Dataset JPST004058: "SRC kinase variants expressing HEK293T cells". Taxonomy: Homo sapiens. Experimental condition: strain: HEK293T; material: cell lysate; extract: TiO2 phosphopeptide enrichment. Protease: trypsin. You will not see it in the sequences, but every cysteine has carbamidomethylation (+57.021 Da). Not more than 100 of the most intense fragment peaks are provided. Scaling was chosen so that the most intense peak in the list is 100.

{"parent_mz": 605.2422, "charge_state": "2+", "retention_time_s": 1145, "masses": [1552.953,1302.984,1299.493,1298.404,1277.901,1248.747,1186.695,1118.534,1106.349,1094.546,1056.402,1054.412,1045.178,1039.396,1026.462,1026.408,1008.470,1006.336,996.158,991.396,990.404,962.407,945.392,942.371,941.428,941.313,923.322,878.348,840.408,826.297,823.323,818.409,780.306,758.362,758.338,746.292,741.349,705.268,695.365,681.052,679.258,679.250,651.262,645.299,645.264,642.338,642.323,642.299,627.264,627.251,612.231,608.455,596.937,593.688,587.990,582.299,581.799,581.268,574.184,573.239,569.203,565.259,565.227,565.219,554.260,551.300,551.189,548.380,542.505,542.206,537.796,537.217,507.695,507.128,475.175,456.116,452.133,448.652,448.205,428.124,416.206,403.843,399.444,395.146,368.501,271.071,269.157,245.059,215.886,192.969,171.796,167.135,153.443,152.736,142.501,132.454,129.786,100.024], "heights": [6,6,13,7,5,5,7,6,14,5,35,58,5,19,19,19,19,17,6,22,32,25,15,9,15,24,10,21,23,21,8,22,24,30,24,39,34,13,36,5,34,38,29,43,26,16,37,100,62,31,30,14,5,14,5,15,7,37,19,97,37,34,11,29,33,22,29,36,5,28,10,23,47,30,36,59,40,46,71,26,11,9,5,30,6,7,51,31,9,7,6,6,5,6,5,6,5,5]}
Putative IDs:
- Y(+79.97)AHLNM(+15.99)DLH (99%)
Modifications: phosphorylation on Y1 and oxidation on M6 | Molecular formula: C49H73N14O18PS | Calculated monoisotopic mass: 1208.4686 Da | Error: +1.1 ppm | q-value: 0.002 | From protein: KH domain-containing, RNA-binding, signal transduction-associated protein 1 (KHDRBS1, Q07666) | Position in protein: 220-228 | Cleavage: one end was not made by the enzyme
Labelled peaks: 269.16 -> y2, 416.21 -> y7-CH4SO^2, 448.21 -> y7^2, 452.13 -> b3, 537.22 -> a4, 565.22 -> b4, 573.24 -> p-CH4SO^2, 581.27 -> y5-CH4SO, 627.25 -> y5-H2O, 645.26 -> y5, 651.26 -> a5, 679.26 -> b5, 758.36 -> y6, 826.30 -> b6, 923.32 -> b7-H2O, 941.31 -> b7, 990.40 -> b8-CH4SO, 1026.41 -> a8, 1054.41 -> b8